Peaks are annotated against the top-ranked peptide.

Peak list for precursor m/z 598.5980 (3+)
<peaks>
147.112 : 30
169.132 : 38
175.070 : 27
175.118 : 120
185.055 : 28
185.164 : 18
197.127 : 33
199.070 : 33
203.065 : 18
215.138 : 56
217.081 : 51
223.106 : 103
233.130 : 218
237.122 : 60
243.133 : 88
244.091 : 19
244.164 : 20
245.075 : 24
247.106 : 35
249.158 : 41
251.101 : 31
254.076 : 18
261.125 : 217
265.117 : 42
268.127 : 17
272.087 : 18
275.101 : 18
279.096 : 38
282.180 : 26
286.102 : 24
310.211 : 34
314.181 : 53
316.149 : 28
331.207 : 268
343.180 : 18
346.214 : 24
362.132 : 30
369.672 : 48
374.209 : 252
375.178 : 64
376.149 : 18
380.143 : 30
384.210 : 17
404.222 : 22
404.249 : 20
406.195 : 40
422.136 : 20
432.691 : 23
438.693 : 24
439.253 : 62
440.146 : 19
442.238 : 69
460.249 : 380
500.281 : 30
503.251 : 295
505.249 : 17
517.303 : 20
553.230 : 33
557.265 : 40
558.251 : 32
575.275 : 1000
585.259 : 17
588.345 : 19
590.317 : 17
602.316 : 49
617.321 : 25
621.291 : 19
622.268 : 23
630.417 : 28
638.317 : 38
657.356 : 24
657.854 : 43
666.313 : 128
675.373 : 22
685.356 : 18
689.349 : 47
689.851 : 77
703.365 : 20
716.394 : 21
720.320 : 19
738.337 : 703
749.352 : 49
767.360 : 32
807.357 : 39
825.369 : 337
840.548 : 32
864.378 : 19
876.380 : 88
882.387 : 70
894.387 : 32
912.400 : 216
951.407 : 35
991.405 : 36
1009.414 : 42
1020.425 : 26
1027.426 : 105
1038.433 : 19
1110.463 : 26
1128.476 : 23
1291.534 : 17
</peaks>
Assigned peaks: 175.070 int(SS) | 175.118 y1 | 185.055 int(DS-H2O) | 197.127 b2-CH4SO | 199.070 int(TD-H2O) | 203.065 int(DS) | 215.138 int(LE-CO) | 217.081 int(TD) | 223.106 int(SY-CO) | 233.130 a2 | 237.122 int(YT-CO) | 243.133 int(LE) | 245.075 int(DE) | 247.106 int(YT-H2O) | 251.101 int(SY) | 261.125 b2 | 265.117 int(YT) | 279.096 int(YD) | 310.211 b3-CH4SO | 314.181 y2-NH3 | 331.207 y2 | 346.214 a3 | 362.132 int(YTD-H2O) | 369.672 y5++ | 374.209 b3 | 380.143 int(YTD) | 406.195 int(LEY) | 439.253 b4-CH4SO | 442.238 y3-H2O | 460.249 y3 | 503.251 b4 | 557.265 y4-H2O | 558.251 y4-NH3 | 575.275 y4 | 602.316 b5-CH4SO | 638.317 a5 | 666.313 b5 | 703.365 b6-CH4SO | 720.320 y5-H2O | 738.337 y5 | 749.352 b6-H2O | 767.360 b6 | 807.357 y6-H2O | 825.369 y6 | 864.378 b7-H2O | 882.387 b7 | 894.387 y7-H2O | 912.400 y7 | 951.407 b8-H2O | 1009.414 y8-H2O | 1027.426 y8 | 1038.433 b9-H2O | 1110.463 y9-H2O | 1128.476 y9 | 1291.534 y10
Top hit: M(ox)LLEYTDSSYDEK(fo)R
Conf.: 0.90
Close rivals: none found
PTMs: oxidation on M1 and formylation on K13 | Theoretical neutral mass: 1792.7825 Da | Precursor mass error: -5.8 ppm | Matched intensity: 83% | Bond coverage: 12 of 13 | Protein: Glutathione S-transferase Mu 1 (Gstm1, P10649) | Organism: Mus musculus | Precursor neutral mass: 1792.772 Da | Order not shown by the fragments: M1-L2

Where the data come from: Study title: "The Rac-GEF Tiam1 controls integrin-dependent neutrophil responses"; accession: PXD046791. The specimen is from Mus musculus. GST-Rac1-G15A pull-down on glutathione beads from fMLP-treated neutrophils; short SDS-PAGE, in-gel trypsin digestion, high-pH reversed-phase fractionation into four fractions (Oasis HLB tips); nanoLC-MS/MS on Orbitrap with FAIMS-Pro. Digestion of the proteins employed trypsin. Instrument and fragmentation method: Orbitrap Fusion Lumos, HCD.